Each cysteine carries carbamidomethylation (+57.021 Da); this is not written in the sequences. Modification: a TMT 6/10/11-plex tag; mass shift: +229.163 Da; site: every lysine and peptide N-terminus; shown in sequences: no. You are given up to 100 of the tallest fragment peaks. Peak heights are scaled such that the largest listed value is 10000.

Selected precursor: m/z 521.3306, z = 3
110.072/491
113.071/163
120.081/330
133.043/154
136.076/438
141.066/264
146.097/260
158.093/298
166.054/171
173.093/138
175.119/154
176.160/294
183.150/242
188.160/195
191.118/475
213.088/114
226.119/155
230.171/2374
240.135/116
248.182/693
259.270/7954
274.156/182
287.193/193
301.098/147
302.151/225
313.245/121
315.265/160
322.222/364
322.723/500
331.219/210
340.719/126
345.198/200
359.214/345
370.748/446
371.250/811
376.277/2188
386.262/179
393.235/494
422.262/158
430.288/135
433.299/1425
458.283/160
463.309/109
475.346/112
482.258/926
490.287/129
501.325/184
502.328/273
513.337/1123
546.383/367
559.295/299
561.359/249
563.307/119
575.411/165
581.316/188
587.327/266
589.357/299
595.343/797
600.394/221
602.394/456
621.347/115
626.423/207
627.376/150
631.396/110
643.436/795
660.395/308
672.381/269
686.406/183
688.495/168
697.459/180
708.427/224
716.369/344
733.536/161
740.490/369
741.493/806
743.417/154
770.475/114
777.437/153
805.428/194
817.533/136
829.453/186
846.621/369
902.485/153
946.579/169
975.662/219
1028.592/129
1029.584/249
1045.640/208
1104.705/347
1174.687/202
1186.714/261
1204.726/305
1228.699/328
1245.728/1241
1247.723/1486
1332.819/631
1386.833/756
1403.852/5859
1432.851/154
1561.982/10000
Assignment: EVEELKK [0.90]
Mods: only the fixed ones | Elemental formula: C62[13C]12H127N12[15N]3O20 | Mass error: +0.3 ppm | Matched intensity: 31% | Bond coverage: 6 of 6 | Order not shown by the fragments: none
Peak identities: {"y1": 376.277, "y2": 733.536, "y3": 846.621, "y4": 975.662, "y5": 1104.705, "y6 2+": 602.394, "b1": 359.214, "b2": 458.283, "b3": 587.327, "b4": 716.369, "b5": 829.453, "b6": 1186.714, "a1": 331.219, "a2": 430.288, "precursor": 1561.982, "whole tag": 230.171}

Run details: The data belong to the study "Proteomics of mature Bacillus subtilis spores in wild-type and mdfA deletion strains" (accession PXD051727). The sample originates from Bacillus subtilis PY79. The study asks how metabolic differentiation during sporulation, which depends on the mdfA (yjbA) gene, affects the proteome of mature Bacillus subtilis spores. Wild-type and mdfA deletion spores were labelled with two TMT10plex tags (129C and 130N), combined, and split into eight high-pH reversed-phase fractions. Conditions of this sample: strain: PY79; material: mature spores; extract: high pH reversed-phase peptide fraction; fraction: 3. The protein sample was treated with trypsin for digestion. Instrument = Orbitrap Fusion.